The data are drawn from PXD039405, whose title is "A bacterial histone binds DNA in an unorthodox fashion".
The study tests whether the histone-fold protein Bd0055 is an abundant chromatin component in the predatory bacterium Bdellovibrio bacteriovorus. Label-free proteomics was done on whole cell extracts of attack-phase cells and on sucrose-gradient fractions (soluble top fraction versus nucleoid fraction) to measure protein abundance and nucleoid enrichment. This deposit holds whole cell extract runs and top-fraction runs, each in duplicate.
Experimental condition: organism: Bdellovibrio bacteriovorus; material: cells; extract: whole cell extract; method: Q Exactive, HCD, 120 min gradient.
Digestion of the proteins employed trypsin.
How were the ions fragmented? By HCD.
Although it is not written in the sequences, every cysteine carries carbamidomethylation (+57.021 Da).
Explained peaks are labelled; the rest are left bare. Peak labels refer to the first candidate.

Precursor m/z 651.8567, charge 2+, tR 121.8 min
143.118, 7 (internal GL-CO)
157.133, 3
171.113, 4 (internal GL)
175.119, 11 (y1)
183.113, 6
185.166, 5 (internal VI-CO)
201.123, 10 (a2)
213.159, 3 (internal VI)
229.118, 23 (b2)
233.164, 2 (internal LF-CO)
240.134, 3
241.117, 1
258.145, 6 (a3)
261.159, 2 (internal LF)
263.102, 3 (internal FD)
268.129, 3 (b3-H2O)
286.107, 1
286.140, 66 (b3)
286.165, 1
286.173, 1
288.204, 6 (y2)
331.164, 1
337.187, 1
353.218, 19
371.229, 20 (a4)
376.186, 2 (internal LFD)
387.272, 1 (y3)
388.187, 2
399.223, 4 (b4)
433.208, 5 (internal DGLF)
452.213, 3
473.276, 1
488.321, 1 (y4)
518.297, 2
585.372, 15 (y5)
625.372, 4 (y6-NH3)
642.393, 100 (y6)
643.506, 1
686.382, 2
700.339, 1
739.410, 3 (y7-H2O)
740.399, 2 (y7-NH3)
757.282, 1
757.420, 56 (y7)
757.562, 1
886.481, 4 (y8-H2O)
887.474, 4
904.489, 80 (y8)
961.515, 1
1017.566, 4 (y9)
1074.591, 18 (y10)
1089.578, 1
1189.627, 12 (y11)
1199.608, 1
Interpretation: LDGLFDGPTVIR - 99%
Calculated monoisotopic mass: 1301.6980 Da | Matched intensity: 89% | Backbone bonds with an ion: 11 of 11 | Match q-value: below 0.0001